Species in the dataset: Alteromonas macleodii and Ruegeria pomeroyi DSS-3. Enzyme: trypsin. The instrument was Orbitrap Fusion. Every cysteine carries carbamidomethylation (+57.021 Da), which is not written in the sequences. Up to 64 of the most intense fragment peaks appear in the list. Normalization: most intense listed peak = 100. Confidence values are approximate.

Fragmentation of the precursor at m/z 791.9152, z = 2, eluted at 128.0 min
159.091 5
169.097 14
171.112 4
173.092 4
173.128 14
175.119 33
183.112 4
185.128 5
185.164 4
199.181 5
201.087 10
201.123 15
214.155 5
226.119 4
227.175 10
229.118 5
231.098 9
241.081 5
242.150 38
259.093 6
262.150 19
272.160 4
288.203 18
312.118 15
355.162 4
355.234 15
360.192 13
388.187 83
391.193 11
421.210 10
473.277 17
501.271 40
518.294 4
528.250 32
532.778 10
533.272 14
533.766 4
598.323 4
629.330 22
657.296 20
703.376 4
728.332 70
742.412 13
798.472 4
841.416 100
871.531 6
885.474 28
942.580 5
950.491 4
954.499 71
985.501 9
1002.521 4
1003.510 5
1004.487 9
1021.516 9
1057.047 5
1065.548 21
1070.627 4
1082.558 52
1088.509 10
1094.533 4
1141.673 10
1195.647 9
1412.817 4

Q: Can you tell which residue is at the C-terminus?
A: Arginine (R)

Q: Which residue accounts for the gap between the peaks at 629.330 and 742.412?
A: The interval measures 113.082 and matches leucine or isoleucine (L/I), residue mass 113.084.

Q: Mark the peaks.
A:
175.12  y1 +R
262.15  y2 +S
391.19  y3 +E
528.25  y4 +H
657.30  y5 +E
728.33  y6 +A
841.42  y7 +I
421.21  y7²⁺
954.50  y8 +I
1082.56  y9 +Q
1195.65  y10 +L
598.32  y10²⁺
388.19  b3 +[Gln->pyro-Glu]-QYL
501.27  b4 +L
629.33  b5 +Q
742.41  b6 +I
532.78  y9-H2O²⁺
533.27  y9-NH3²⁺
360.19  a3
473.28  a4
173.09  internal AE-CO
185.13  internal IA
199.18  internal LL-CO
201.09  internal AE
214.16  internal LQ-CO
227.18  internal LL
242.15  internal LQ
355.23  internal LLQ
518.29  internal YLLQ

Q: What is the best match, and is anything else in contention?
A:
1. [Gln->pyro-Glu]-QYLLQIIAEHESR, probability 0.99